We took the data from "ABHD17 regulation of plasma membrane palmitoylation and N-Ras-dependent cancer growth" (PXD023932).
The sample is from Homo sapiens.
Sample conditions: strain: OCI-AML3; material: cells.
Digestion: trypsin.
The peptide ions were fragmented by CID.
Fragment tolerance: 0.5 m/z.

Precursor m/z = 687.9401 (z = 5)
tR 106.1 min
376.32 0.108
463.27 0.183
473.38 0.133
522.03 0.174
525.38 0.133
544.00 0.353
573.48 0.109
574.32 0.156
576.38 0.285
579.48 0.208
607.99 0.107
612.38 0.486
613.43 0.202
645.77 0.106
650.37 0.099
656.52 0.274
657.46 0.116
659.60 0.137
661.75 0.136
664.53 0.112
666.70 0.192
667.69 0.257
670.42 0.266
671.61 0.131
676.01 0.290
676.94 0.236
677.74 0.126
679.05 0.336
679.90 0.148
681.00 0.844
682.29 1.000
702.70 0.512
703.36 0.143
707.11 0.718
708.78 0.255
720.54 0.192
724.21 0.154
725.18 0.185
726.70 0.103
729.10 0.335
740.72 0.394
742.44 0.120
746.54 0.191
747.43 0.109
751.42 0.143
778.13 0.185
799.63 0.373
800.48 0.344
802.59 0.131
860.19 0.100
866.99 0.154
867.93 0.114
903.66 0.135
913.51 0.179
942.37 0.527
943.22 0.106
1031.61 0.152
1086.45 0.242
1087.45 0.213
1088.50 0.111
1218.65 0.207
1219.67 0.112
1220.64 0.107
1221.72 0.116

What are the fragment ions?
- y5, 650.37
- y6 +T, 751.42
- y6^2, 376.32
- y9 +PTH, 1086.45
- y9^2, 544.00
- y13^2, 742.44
- y22^3, 866.99
- y24^3 +PE, 942.37
- b3 +[+229.1629]-GTH, 525.38
- b4 +S, 612.38
- b7^2 +PES, 463.27
- y14^2 or y20^3, 799.63
- b4 13C, 613.43

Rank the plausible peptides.
#1 [+229.1629]-GTHSPESDSIQWFHNGNLIPTHTQPSYR, probability 99%

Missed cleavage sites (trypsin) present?
Missed cleavages: none.